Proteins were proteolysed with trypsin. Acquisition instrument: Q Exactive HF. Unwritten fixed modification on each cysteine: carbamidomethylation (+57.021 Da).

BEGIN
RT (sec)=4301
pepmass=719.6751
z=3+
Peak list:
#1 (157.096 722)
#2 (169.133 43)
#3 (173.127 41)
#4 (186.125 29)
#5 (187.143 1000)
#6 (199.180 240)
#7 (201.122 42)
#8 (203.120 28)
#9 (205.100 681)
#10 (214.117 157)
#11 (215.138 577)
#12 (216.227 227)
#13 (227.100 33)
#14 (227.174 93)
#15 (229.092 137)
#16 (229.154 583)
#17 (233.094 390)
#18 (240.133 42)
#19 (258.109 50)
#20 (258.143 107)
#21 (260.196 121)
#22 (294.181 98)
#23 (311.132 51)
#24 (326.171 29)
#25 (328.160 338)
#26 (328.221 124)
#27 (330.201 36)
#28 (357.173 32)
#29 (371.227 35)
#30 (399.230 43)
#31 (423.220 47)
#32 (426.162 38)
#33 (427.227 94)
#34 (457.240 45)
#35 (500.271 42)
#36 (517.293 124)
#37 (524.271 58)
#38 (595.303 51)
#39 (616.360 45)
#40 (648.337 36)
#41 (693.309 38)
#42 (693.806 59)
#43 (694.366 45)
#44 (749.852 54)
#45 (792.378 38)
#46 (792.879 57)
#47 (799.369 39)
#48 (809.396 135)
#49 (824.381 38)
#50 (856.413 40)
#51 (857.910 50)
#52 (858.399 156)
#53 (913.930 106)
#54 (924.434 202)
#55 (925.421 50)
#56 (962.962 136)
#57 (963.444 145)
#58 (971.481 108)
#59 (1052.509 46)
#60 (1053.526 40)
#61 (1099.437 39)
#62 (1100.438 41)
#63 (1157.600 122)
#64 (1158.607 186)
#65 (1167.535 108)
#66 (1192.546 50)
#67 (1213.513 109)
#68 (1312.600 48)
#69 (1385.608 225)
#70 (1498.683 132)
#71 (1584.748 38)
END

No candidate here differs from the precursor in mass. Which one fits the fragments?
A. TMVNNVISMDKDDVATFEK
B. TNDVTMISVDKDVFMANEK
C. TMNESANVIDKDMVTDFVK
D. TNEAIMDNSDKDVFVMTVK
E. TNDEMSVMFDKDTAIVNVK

Result: A, TMVNNVISMDKDDVATFEK. Matched b and y ions: 15 for A, 1 for B, 2 for C, 1 for D and 1 for E.

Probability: 99%
Fragment assignments: a2+ (205.100) | b2+ (233.094) | y2-H2O+ (258.143) | int. VNN (328.160) | y3+ (423.220) | int. VNNV (427.227) | y4+ (524.271) | y5+ (595.303) | y12++ (693.309) | y12++ isotope (693.806) | y6+ (694.366) | y13++ (749.852) | y7-NH3+ (792.378) | y7+ (809.396) | y15++ (856.413) | y8+ (924.434) | y17++ (962.962) | y9+ (1052.509) | y10+ (1167.535) | y12+ (1385.608) | y13+ (1498.683)
Probably co-isolated: TLIIMSDSHGDQQIVQEIK (3+), giving b2+ (215.138) | y2+ (260.196) | b3+ (328.221) | y4+ (517.293) | y5+ (616.360) | y10+ (1157.600)